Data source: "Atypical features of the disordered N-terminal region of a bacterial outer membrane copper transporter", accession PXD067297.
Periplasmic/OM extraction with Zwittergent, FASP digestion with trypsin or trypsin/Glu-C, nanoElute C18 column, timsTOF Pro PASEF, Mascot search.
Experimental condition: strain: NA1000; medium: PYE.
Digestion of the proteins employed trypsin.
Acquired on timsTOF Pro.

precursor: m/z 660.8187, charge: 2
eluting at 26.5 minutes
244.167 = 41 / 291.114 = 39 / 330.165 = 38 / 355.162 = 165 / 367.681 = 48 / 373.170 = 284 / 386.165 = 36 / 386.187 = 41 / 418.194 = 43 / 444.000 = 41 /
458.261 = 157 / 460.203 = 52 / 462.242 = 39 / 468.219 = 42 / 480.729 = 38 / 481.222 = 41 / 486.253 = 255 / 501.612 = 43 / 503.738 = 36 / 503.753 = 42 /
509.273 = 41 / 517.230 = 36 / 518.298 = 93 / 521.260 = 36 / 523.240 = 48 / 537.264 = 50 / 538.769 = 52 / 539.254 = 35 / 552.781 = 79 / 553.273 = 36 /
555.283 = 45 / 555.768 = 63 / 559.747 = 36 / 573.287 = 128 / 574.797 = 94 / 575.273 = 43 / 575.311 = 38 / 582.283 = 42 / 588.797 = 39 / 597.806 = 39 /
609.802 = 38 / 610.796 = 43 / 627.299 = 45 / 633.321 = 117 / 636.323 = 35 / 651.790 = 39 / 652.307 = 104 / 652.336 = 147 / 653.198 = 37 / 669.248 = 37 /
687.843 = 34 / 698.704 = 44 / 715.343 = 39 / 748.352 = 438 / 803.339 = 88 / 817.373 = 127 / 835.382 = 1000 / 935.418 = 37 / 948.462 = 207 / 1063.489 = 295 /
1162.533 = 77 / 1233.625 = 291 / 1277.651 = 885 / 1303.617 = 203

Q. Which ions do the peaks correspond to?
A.
| m/z | ion |
|---|---|
| 518.298 | y4 |
| 633.321 | y5 |
| 748.352 | y6 |
| 835.382 | y7 |
| 418.194 | y7^2+ |
| 948.462 | y8 |
| 1063.489 | y9 |
| 373.170 | b4 |
| 486.253 | b5 |
| 573.287 | b6 |
| 803.339 | b8 |
| 817.373 | y7-H2O |
| 523.240 | y9-H2O^2+ |
| 355.162 | b4-H2O |
| 555.283 | b6-H2O |
| 458.261 | a5 |
| 652.307 | prec-NH3^2+ |
| 330.165 | internal-DTL |

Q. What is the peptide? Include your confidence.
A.
- TGVDISN[Deamidated]DTLER	99%

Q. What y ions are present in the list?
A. y4, y5, y6, y7, y8 and y9.

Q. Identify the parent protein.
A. 4-hydroxy-tetrahydrodipicolinate synthase (dapA, Q9A900), residues 142 to 153.